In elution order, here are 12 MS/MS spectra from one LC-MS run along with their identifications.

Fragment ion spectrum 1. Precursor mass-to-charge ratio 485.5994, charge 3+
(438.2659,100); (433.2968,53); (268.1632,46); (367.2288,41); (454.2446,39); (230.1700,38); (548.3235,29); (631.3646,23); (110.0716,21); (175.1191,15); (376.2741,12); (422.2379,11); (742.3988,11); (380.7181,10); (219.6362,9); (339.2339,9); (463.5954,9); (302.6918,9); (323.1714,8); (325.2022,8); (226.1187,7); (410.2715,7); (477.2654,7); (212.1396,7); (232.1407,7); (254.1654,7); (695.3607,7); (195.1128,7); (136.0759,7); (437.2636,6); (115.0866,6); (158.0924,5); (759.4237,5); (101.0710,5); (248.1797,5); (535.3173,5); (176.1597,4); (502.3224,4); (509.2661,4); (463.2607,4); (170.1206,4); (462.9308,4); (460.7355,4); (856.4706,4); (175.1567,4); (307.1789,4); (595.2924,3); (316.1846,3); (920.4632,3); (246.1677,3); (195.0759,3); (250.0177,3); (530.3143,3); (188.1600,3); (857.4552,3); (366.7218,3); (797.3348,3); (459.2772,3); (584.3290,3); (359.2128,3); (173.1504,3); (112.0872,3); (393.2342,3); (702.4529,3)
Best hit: (tmt)-HAPPQM(ox)N(deam)GK(tmt) (secure, 99%)
Molecular formula: C57[13C]8H105N15[15N]2O18S; Mass error: +0.7 ppm
Fragment ions: 101.0710 is imm(Q) | 110.0716 is imm(H) | 195.1128 is internal PP | 219.6362 is b2^2 | 226.1187 is internal PQ | 230.1700 is cleaved tag | 268.1632 is b3^2 | 323.1714 is internal PPQ | 339.2339 is a1 | 367.2288 is b1 | 376.2741 is y1 | 380.7181 is b5^2 | 410.2715 is a2 | 433.2968 is y2 | 438.2659 is b2 | 460.7355 is y6^2 | 477.2654 is y7-CH4SO^2 | 509.2661 is y7^2 | 530.3143 is y3-H2O | 535.3173 is b3 | 548.3235 is y3 | 631.3646 is y4-CH4SO | 695.3607 is y4 | 759.4237 is y5-CH4SO | 856.4706 is y6-CH4SO | 920.4632 is y6

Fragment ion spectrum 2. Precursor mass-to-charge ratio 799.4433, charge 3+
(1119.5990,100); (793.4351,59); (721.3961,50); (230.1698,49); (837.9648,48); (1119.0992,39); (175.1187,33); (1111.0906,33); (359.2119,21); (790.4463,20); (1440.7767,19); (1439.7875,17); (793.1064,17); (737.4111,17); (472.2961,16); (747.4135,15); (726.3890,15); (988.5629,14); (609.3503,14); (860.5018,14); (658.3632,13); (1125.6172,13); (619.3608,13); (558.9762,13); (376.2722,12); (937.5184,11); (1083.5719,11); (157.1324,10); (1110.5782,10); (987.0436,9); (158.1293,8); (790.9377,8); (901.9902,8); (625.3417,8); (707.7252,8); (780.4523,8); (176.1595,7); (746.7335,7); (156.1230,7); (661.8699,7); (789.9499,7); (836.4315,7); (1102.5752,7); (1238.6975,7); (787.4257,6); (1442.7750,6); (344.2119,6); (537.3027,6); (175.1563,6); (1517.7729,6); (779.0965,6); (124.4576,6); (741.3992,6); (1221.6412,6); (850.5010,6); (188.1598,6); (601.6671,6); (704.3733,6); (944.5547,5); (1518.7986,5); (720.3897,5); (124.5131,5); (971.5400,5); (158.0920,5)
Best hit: (tmt)-NNK(tmt)EEK(tmt)EDQAVFTR selected as M+1 (secure, 99%)
Molecular formula: C95[13C]12H174N25[15N]3O33
Fragment ions: 158.0920 is y1-NH3 | 175.1187 is y1 | 230.1698 is cleaved tag | 344.2119 is b1 | 537.3027 is b5^2 | 661.8699 is y9^2 | 704.3733 is y6-NH3 | 721.3961 is y6 | 726.3890 is y10^2 | 780.4523 is b7^2 | 793.1064 is p-H2O^3 | 793.4351 is p-NH3^3 | 836.4315 is y7 | 837.9648 is b8^2 | 901.9902 is b9^2 | 937.5184 is b10^2 | 944.5547 is b4 | 987.0436 is b11^2 | 1102.5752 is b13-NH3^2 | 1111.0906 is b13^2

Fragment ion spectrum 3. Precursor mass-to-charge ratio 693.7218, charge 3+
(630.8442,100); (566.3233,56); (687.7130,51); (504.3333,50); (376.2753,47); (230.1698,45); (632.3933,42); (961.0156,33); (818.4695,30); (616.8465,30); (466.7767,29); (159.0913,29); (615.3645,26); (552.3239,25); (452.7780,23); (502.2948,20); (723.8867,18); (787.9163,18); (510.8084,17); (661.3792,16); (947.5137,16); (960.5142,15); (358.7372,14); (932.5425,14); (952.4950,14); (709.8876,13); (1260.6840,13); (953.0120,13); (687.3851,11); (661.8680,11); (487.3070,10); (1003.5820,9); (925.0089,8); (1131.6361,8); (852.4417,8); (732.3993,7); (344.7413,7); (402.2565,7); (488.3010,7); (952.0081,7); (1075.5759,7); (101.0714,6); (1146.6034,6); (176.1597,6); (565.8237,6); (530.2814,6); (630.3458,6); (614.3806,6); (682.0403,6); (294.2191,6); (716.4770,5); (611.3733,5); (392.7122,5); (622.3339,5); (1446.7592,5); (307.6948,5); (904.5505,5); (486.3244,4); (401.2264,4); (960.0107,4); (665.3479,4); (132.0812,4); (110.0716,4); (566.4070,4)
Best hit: (tmt)-K(tmt)ESEAQEWQQK(tmt) selected as M+1 (secure, 99%)
Molecular formula: C83[13C]12H151N20[15N]3O28
Fragment ions: 101.0714 is imm(Q) | 159.0913 is imm(W) | 230.1698 is cleaved tag | 294.2191 is b1^2 | 358.7372 is b2^2 | 376.2753 is y1 | 401.2264 is y4-NH3^2 | 402.2565 is b3^2 | 466.7767 is b4^2 | 486.3244 is y2-H2O | 487.3070 is y2-NH3 | 502.2948 is b5^2 | 504.3333 is y2 | 566.3233 is b6^2 | 614.3806 is y3-H2O | 615.3645 is y3-NH3 | 622.3339 is b7-NH3^2 | 630.8442 is b7^2 | 632.3933 is y3 | 687.3851 is p-H2O^3 | 687.7130 is p-NH3^3 | 716.4770 is b2 | 723.8867 is b8^2 | 787.9163 is b9^2 | 818.4695 is y4 | 904.5505 is a4 | 932.5425 is b4 | 947.5137 is y5 | 1003.5820 is b5 | 1075.5759 is y6 | 1131.6361 is b6 | 1146.6034 is y7 | 1260.6840 is b7 | 1446.7592 is b8

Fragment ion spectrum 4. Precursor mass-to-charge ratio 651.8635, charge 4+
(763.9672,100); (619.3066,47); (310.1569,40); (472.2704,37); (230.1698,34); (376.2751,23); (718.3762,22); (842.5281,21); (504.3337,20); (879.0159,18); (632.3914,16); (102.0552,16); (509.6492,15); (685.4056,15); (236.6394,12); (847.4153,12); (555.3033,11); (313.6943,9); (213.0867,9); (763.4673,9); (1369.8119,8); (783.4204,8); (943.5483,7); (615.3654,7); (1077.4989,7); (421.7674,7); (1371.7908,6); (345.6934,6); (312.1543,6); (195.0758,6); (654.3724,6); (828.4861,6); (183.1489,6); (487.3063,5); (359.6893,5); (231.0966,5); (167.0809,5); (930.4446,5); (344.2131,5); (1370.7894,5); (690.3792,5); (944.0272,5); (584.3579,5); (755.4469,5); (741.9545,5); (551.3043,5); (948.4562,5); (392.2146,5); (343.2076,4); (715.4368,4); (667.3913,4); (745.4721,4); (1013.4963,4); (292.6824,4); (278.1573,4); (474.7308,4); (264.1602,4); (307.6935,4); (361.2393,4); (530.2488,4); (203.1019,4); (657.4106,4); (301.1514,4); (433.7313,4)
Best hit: (tmt)-NQM(ox)VETEPEK(tmt)TPLQQK(tmt) selected as M+1 (secure, 99%)
Molecular formula: C104[13C]12H194N25[15N]3O36S
Fragment ions: 102.0552 is imm(E) | 203.1019 is internal ET-CO | 213.0867 is internal ET-H2O | 230.1698 is cleaved tag | 231.0966 is internal ET | 344.2131 is b1 | 376.2751 is y1 | 421.7674 is y5^2 | 472.2704 is b2 | 487.3063 is y2-NH3 | 504.3337 is y2 | 509.6492 is y9^3 | 555.3033 is b3-CH4SO | 584.3579 is internal PEK(tmt) | 615.3654 is y3-NH3 | 619.3066 is b3 | 632.3914 is y3 | 654.3724 is b4-CH4SO | 685.4056 is internal PEK(tmt)T | 690.3792 is a4 | 715.4368 is y8^2 | 718.3762 is b4 | 745.4721 is y4 | 755.4469 is y9-NH3^2 | 763.9672 is y9^2 | 783.4204 is b5-CH4SO | 828.4861 is y10^2 | 842.5281 is y5 | 847.4153 is b5 | 879.0159 is y11^2 | 930.4446 is b6-H2O | 948.4562 is b6 | 1077.4989 is b7

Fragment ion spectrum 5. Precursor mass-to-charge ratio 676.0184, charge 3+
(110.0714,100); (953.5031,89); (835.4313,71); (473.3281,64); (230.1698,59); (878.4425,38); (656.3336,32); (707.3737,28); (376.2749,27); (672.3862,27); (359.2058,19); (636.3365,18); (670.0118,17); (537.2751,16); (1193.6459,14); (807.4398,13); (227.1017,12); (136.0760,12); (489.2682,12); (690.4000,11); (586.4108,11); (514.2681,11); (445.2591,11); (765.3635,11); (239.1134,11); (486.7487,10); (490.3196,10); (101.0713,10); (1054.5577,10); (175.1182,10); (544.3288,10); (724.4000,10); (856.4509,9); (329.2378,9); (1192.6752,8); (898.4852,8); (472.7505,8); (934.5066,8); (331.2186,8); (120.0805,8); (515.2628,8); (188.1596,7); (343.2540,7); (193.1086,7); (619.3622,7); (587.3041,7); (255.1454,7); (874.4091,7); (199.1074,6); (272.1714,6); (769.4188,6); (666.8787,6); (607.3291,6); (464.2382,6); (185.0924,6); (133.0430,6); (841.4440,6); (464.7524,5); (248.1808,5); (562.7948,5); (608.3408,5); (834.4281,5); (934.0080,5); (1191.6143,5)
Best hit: (tmt)-VC(cam)FAQHTPSLPAESPR (probable, 90%)
Molecular formula: C86[13C]4H141N24[15N]O26S; Mass error: +1.4 ppm
Fragment ions: 101.0713 is imm(Q) | 110.0714 is imm(H) | 120.0805 is imm(F) | 133.0430 is imm(C(cam)) | 175.1182 is y1 | 185.0924 is internal PS | 199.1074 is internal TP | 230.1698 is cleaved tag | 239.1134 is internal HT | 255.1454 is y2-NH3 | 272.1714 is y2 | 329.2378 is b1 | 359.2058 is y3 | 464.2382 is y13^3 | 486.7487 is b6^2 | 489.2682 is b2 | 537.2751 is b7^2 | 587.3041 is y11-H2O^2 | 608.3408 is a3 | 636.3365 is b3 | 656.3336 is y6 | 670.0118 is p-H2O^3 | 707.3737 is b4 | 769.4188 is y7 | 807.4398 is a5 | 834.4281 is b13^2 | 835.4313 is b5 | 856.4509 is y8 | 953.5031 is y9 | 1054.5577 is y10 | 1191.6143 is y11

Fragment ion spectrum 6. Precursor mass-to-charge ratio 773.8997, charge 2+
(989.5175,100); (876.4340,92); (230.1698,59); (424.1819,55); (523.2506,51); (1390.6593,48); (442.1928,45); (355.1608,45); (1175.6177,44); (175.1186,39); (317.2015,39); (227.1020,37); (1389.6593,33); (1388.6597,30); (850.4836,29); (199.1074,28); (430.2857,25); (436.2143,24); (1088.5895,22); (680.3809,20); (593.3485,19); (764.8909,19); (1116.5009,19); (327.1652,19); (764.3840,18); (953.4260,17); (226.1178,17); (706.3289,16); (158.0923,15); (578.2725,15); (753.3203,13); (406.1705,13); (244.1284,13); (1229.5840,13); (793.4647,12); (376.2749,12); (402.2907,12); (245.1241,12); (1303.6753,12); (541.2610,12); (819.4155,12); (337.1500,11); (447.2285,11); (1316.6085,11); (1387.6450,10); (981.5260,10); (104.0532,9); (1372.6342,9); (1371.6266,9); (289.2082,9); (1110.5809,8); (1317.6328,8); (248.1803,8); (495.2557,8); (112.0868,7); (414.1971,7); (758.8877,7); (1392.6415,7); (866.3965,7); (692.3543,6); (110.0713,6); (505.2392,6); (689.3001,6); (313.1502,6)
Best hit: (tmt)-SLYSLGMESSSR selected as M+1 (probable, 90%)
Molecular formula: C62[13C]4H109N16[15N]O23S
Fragment ions: 104.0532 is imm(M) | 112.0868 is imm(R-NH3) | 158.0923 is y1-NH3 | 175.1186 is y1 | 230.1698 is cleaved tag | 245.1241 is y2-NH3 | 289.2082 is a1 | 317.2015 is b1 | 402.2907 is a2 | 430.2857 is b2 | 436.2143 is y4 | 593.3485 is b3 | 680.3809 is b4 | 753.3203 is y7 | 764.3840 is p-H2O^2 | 764.8909 is p-H2O^2 13C | 793.4647 is b5 | 850.4836 is b6 | 866.3965 is y8 | 953.4260 is y9 | 981.5260 is b7 | 1116.5009 is y10 | 1229.5840 is y11

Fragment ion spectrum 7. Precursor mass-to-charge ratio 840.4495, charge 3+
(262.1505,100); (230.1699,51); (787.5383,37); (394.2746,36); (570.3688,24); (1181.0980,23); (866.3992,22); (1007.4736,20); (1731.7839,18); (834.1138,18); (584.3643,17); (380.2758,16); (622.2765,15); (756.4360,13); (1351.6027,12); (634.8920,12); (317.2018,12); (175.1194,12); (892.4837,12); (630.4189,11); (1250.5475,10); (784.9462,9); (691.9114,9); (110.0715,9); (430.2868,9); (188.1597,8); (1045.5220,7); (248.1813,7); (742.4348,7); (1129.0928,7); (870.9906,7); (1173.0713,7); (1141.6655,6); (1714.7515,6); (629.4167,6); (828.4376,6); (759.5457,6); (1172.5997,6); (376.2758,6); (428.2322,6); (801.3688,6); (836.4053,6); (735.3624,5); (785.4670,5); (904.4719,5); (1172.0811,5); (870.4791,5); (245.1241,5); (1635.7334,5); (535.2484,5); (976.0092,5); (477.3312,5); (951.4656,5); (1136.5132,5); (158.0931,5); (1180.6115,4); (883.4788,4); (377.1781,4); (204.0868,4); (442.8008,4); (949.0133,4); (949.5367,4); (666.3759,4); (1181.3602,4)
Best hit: (tmt)-SLK(tmt)PPWTNEGNTISASDSR selected as M+1 (secure, 99%)
Molecular formula: C103[13C]8H178N28[15N]2O36
Fragment ions: 158.0931 is y1-NH3 | 175.1194 is y1 | 230.1699 is cleaved tag | 245.1241 is y2-NH3 | 262.1505 is y2 | 317.2018 is b1 | 377.1781 is y3 | 394.2746 is b3^2 | 430.2868 is b2 | 442.8008 is b4^2 | 535.2484 is y5 | 584.3643 is b6^2 | 622.2765 is y6 | 634.8920 is b7^2 | 691.9114 is b8^2 | 735.3624 is y7 | 756.4360 is b9^2 | 759.5457 is a3 | 784.9462 is b10^2 | 787.5383 is b3 | 834.1138 is p-H2O^3 | 836.4053 is y8 | 866.3992 is y16^2 | 883.4788 is b12-H2O^2 | 892.4837 is b12^2 | 1007.4736 is y10 | 1129.0928 is b17^2 | 1136.5132 is y11 | 1172.5997 is b18^2 | 1250.5475 is y12 | 1351.6027 is y13 | 1714.7515 is y16-NH3 | 1731.7839 is y16

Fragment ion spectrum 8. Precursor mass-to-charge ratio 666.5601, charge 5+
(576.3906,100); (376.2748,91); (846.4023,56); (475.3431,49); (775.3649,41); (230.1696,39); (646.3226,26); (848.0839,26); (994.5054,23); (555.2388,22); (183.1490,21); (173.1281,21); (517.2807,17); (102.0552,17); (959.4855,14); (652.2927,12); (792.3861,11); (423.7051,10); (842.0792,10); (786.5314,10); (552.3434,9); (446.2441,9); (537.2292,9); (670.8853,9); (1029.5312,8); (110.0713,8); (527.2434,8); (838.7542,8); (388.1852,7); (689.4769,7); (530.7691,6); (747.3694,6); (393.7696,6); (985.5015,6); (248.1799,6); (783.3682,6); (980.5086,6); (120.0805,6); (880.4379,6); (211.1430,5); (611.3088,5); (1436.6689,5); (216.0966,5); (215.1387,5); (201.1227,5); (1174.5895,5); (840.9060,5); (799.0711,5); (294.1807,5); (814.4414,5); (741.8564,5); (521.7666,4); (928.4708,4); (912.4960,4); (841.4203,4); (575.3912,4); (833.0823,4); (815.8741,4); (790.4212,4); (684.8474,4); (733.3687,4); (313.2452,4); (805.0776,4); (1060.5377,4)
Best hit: (tmt)-SEAEEAITNFN(deam)GHK(tmt)PPGSSEPITVK(tmt) selected as M+1 (probable, 85%); or another sequence or form (outside chance, 15%)
Molecular formula: C138[13C]12H238N33[15N]3O48
Fragment ions: 102.0552 is imm(E) | 110.0713 is imm(H) | 120.0805 is imm(F) | 173.1281 is internal TV-CO | 183.1490 is internal PI-CO | 201.1227 is internal TV | 211.1430 is internal PI | 215.1387 is internal IT | 216.0966 is internal TN | 230.1696 is cleaved tag | 376.2748 is y1 | 393.7696 is y5^2 | 446.2441 is b2 | 475.3431 is y2 | 517.2807 is b3 | 552.3434 is internal GHK(tmt) | 555.2388 is internal PPGSSE | 576.3906 is y3 | 646.3226 is b4 | 670.8853 is y11^2 | 689.4769 is y4 | 747.3694 is a5 | 775.3649 is b5 | 786.5314 is y5 | 805.0776 is b19^3 | 815.8741 is b13^2 | 846.4023 is b6 | 848.0839 is b20^3 | 880.4379 is b21^3 | 959.4855 is b7 | 985.5015 is b14-H2O^2 | 994.5054 is b14^2 | 1060.5377 is b8 | 1174.5895 is b9 | 1436.6689 is b11

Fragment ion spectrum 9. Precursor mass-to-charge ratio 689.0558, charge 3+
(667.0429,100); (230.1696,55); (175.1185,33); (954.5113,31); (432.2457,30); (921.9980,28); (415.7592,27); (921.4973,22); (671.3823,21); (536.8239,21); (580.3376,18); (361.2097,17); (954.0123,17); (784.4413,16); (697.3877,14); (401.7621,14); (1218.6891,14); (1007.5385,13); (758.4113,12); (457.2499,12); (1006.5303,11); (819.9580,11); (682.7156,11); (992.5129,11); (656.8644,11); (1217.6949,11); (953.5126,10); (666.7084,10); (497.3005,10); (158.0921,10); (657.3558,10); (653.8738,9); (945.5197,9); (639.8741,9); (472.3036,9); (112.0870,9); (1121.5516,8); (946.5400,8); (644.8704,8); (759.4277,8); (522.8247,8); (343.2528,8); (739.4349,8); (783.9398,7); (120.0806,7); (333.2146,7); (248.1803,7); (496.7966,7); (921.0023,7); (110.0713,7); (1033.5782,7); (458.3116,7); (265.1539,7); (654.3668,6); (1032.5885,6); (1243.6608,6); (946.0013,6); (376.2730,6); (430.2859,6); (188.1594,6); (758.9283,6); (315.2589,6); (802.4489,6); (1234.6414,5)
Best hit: (tmt)-K(tmt)NELESFSPLAQSR selected as M+1 (secure, 99%)
Molecular formula: C85[13C]8H152N22[15N]2O28
Fragment ions: 112.0870 is imm(R-NH3) | 120.0806 is imm(F) | 158.0921 is y1-NH3 | 175.1185 is y1 | 230.1696 is cleaved tag | 415.7592 is b3^2 | 472.3036 is b4^2 | 536.8239 is b5^2 | 580.3376 is b6^2 | 644.8704 is b7-H2O^2 | 653.8738 is b7^2 | 671.3823 is y6 | 682.7156 is p-H2O^3 | 697.3877 is b8^2 | 758.4113 is y7 | 802.4489 is b10^2 | 945.5197 is b13^2 | 992.5129 is y9 | 1121.5516 is y10 | 1234.6414 is y11

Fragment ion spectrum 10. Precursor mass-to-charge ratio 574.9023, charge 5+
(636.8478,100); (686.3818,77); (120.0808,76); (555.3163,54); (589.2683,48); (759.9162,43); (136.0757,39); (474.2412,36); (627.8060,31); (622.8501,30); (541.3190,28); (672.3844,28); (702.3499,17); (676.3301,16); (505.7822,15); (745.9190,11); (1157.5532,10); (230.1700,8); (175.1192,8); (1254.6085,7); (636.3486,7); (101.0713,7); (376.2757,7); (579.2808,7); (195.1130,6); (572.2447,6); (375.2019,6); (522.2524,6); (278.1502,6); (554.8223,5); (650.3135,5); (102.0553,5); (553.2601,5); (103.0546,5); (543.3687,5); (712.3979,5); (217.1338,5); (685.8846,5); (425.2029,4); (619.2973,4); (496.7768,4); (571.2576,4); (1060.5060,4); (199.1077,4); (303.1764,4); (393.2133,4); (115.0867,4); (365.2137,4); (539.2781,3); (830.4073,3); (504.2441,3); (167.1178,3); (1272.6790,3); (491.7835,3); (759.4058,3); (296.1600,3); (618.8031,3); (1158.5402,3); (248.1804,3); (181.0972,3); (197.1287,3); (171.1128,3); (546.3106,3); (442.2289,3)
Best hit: (tmt)-ASNARPPSVYVFPPPTEQLN(deam)GNQR selected as M+1 (probable, 85%); or another sequence or form (outside chance, 15%)
Molecular formula: C124[13C]4H198N35[15N]O39
Fragment ions: 101.0713 is imm(Q) | 102.0553 is imm(E) | 120.0808 is imm(F) | 136.0757 is imm(Y) | 167.1178 is internal PP-CO | 171.1128 is internal PT-CO | 175.1192 is y1 | 181.0972 is internal PT-H2O | 195.1130 is internal PP | 199.1077 is internal PT | 230.1700 is cleaved tag | 278.1502 is internal PPT-H2O | 296.1600 is internal PPT | 303.1764 is y2 | 365.2137 is b5^2 | 393.2133 is internal PPPT | 425.2029 is internal PPTE | 474.2412 is y4 | 496.7768 is b8-H2O^2 | 505.7822 is b8^2 | 522.2524 is internal PPPTE | 546.3106 is b9-H2O^2 | 553.2601 is internal PPTEQ | 555.3163 is b9^2 | 572.2447 is y5-NH3 | 579.2808 is y10^2 | 589.2683 is y5 | 618.8031 is y11-H2O^2 | 619.2973 is y11-NH3^2 | 627.8060 is y11^2 | 636.8478 is b10^2 | 650.3135 is internal PPPTEQ | 676.3301 is y12^2 | 686.3818 is b11^2 | 702.3499 is y6 | 712.3979 is b5-NH3 | 759.9162 is b12^2 | 830.4073 is y7 | 1060.5060 is y9 | 1157.5532 is y10 | 1254.6085 is y11 | 1272.6790 is b10

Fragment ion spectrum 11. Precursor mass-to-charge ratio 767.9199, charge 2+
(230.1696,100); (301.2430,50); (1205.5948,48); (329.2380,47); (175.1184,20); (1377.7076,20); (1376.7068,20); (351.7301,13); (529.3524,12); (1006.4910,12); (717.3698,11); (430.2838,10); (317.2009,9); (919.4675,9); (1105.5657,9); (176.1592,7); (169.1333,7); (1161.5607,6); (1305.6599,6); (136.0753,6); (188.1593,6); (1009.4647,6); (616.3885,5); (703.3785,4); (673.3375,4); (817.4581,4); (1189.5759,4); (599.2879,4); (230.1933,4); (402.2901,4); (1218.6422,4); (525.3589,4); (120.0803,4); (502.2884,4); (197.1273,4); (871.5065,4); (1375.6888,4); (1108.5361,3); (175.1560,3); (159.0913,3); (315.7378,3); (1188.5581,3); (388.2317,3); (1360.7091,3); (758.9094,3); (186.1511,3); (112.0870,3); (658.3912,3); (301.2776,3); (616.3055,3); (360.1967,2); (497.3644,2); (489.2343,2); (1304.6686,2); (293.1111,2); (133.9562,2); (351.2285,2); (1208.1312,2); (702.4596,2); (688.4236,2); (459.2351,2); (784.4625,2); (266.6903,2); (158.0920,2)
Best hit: (tmt)-VPVYETPTGWR selected as M+1 (secure, 99%)
Molecular formula: C69[13C]4H109N16[15N]O19
Fragment ions: 112.0870 is imm(R-NH3) | 136.0753 is imm(Y) | 158.0920 is y1-NH3 | 159.0913 is imm(W) | 175.1184 is y1 | 230.1696 is cleaved tag | 301.2430 is a1 | 329.2380 is b1 | 489.2343 is internal PVYE | 497.3644 is a3 | 525.3589 is b3 | 599.2879 is y5-NH3 | 688.4236 is b4 | 717.3698 is y6 | 758.9094 is p-NH3^2 | 817.4581 is b5 | 1009.4647 is y8 | 1108.5361 is y9 | 1188.5581 is y10-NH3 | 1205.5948 is y10

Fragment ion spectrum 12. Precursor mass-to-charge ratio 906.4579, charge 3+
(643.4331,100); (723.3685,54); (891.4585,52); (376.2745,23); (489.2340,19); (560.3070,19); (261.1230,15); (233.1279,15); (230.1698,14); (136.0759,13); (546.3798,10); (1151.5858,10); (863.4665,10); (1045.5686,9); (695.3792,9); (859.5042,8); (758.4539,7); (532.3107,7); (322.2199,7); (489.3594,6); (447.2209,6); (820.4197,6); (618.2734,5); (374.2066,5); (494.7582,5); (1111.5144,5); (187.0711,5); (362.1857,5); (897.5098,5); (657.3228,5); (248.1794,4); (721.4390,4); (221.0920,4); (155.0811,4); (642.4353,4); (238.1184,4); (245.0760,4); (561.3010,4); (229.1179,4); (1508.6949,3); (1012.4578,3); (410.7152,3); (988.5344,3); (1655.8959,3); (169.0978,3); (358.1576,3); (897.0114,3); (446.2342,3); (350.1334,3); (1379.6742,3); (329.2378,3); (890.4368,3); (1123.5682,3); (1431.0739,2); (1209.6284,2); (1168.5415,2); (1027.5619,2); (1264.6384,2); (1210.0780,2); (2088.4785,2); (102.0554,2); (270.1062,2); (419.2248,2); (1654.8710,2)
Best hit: (tmt)-GC(cam)LYPAPYLDEYGETDPGLK(tmt) selected as M+1 (secure, 99%)
Molecular formula: C118[13C]8H188N24[15N]2O38S
Fragment ions: 102.0554 is imm(E) | 136.0759 is imm(Y) | 155.0811 is internal PG | 169.0978 is internal PA | 187.0711 is internal GE | 221.0920 is internal YG | 229.1179 is internal LD | 230.1698 is cleaved tag | 233.1279 is internal YP-CO | 245.0760 is internal DE | 261.1230 is internal YP | 270.1062 is internal DPG | 322.2199 is y4^2 | 350.1334 is internal EYG | 358.1576 is internal LDE | 374.2066 is internal LYP | 376.2745 is y1 | 419.2248 is a2 | 447.2209 is b2 | 489.2340 is internal PYLD | 489.3594 is y2 | 532.3107 is a3 | 546.3798 is y3 | 560.3070 is b3 | 618.2734 is internal PYLDE | 643.4331 is y4 | 657.3228 is internal PAPYLD | 723.3685 is b4 | 758.4539 is y5 | 820.4197 is b5 | 859.5042 is y6 | 863.4665 is a6 | 891.4585 is b6 | 1027.5619 is y8-H2O | 1045.5686 is y8 | 1151.5858 is b8 | 1379.6742 is b10

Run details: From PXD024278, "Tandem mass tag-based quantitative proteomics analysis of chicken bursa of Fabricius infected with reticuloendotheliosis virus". The sample material stems from Gallus gallus. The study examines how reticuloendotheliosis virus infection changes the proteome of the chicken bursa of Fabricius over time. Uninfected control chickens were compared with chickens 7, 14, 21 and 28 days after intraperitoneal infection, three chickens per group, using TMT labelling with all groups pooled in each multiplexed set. Recorded for this sample: strain: specific-pathogen-free chicken; material: bursa of Fabricius; fraction: 8. Proteins were digested with trypsin. How were the spectra acquired? On Q Exactive Plus, using HCD.